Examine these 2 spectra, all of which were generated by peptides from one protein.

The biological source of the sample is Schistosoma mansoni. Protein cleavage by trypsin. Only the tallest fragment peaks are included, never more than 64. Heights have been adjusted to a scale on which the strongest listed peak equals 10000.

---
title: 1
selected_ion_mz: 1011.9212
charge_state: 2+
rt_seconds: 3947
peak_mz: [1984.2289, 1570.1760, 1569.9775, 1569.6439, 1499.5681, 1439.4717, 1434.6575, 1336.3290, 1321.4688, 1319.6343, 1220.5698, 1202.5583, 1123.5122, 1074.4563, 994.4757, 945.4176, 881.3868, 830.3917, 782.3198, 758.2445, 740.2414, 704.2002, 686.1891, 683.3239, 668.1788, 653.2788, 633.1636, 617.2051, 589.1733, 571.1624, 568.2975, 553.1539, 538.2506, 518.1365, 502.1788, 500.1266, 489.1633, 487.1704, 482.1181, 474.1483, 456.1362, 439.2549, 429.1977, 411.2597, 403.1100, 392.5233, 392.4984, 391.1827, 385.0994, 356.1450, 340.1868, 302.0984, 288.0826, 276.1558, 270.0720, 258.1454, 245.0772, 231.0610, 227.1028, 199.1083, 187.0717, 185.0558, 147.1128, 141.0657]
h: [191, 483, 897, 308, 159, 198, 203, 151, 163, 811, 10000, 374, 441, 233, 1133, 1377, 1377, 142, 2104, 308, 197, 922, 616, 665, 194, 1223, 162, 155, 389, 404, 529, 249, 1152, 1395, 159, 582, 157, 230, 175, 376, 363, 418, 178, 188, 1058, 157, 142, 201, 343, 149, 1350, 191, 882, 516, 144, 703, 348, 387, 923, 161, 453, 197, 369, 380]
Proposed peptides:
- ADDGDDDVPELVEDFDEK (confidence 0.99)
Fragment annotation:
- y1 +K, 147.1128
- y2 +E, 276.1558
- y3 +D, 391.1827
- y4 +F, 538.2506
- y5 +D, 653.2788
- y6 +E, 782.3198
- y7 +V, 881.3868
- y8 +L, 994.4757
- y9 +E, 1123.5122
- y10 +P, 1220.5698
- y11 +V, 1319.6343
- y12 +D, 1434.6575
- b2 +AD, 187.0717
- b3 +D, 302.0984
- b5 +GD, 474.1483
- b6 +D, 589.1733
- b7 +D, 704.2002
- y2-H2O, 258.1454
- y10-H2O, 1202.5583
- b5-H2O, 456.1362
- b6-H2O, 571.1624
- b7-H2O, 686.1891
- int. PE-CO, 199.1083
- int. PE, 227.1028
- int. DD, 231.0610
- int. ED, 245.0772
- int. DDG, 288.0826
- int. PEL, 340.1868
- int. DDGD, 403.1100
- int. VPEL, 439.2549
- int. PELVE, 568.2975
- int. PELVED, 683.3239

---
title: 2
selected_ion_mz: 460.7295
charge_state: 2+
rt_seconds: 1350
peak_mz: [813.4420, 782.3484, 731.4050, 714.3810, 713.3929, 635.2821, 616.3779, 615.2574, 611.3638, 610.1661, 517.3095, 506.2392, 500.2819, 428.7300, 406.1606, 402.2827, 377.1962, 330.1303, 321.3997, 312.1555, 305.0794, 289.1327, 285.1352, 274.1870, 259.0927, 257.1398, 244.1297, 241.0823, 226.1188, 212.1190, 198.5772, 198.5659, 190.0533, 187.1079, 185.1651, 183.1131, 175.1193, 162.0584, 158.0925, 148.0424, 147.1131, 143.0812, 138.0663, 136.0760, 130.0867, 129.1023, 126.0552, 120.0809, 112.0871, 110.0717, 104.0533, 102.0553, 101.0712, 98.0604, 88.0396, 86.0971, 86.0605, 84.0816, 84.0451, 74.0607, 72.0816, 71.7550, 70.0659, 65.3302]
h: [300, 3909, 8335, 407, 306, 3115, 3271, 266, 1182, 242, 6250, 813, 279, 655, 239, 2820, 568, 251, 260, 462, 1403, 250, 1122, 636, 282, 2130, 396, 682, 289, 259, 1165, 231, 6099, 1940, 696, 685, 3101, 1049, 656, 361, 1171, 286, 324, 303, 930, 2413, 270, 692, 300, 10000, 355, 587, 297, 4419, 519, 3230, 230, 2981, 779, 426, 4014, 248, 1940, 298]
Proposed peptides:
- [+42.0106]-M[+15.9949]DVDKVR (confidence 0.99)
Fragment annotation:
- y1 +R, 175.1193
- y2 +V, 274.1870
- y3 +K, 402.2827
- y4 +D, 517.3095
- y5 +V, 616.3779
- y6 +D, 731.4050
- b1 +[+42.0106]-M[+15.9949], 190.0533
- b2 +D, 305.0794
- y1-NH3, 158.0925
- y4-NH3, 500.2819
- y6-H2O, 713.3929
- y6-NH3, 714.3810
- b2-CH4SO, 241.0823
- a1, 162.0584
- prec-CH4SO++, 428.7300
- int. DK, 244.1297
- int. DVD, 330.1303
- V immonium, 72.0816
- K-NH3 immonium, 84.0816
- D immonium, 88.0396
- M immonium, 104.0533
- R-NH3 immonium, 112.0871
Further peaks fit a co-eluting peptide: HFEEAMR, 2+, precursor 460.21. Ions: b2 285.1352, y3 377.1962, y4 506.2392, y5 635.2821, y6 782.3484

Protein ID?
Transcription factor BTF3 (G4VLL3).

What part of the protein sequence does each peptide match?
MDVDKVR (1-7), ADDGDDDVPELVEDFDEK (134-151).

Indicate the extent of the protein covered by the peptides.
Together they cover 25 out of 155 residues (16%).